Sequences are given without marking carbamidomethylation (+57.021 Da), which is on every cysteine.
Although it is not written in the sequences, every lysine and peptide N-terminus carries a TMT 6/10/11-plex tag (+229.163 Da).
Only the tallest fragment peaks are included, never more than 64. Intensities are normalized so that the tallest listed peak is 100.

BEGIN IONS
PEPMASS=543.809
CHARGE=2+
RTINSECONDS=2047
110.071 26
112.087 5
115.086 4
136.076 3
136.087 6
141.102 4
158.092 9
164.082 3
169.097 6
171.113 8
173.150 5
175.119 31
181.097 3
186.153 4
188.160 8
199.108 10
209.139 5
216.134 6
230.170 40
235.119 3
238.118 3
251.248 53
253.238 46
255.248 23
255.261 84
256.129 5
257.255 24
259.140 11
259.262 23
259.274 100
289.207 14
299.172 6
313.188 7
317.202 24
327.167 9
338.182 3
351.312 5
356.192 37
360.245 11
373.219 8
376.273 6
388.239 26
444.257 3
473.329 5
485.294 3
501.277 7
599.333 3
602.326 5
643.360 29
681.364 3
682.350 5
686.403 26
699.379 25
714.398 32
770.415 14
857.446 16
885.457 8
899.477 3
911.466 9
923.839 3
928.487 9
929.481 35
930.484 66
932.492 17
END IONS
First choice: SAPTGAPTR - near certain, 99%
Chemical formula: C43[13C]4H80N13[15N]O15
Monoisotopic mass: 1085.6032 Da
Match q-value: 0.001
Protein's organism: Mytilus galloprovincialis
Explained peaks:
ion	m/z
cleaved tag	230.170
y3-NH3+	356.192
b6+	714.398
y1+	175.119
b5+	643.360
b2+	388.239
a6+	686.403
y7+	699.379
b1+	317.202
y8+	770.415
a1+	289.207
a2+	360.245
y2-NH3+	259.140
y1-NH3+	158.092
int(APTG)	327.167
y3+	373.219
y5+	501.277
immonium R-NH3	112.087
y7-NH3+	682.350
y6+	602.326
int(PTG)	256.129
int(PTG-H2O)	238.118
b3+	485.294
y4+	444.257
y7-H2O+	681.364

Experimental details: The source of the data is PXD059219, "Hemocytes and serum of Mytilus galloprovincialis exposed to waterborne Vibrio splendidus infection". The sample was obtained from Mytilus galloprovincialis. The sample: run type: fraction series; material: hemocytes; tmt mix: 5 control and 5 Vibrio splendidus infected pools; fraction: high pH fraction 3. The digest was prepared with trypsin. Measured on LTQ Orbitrap Elite.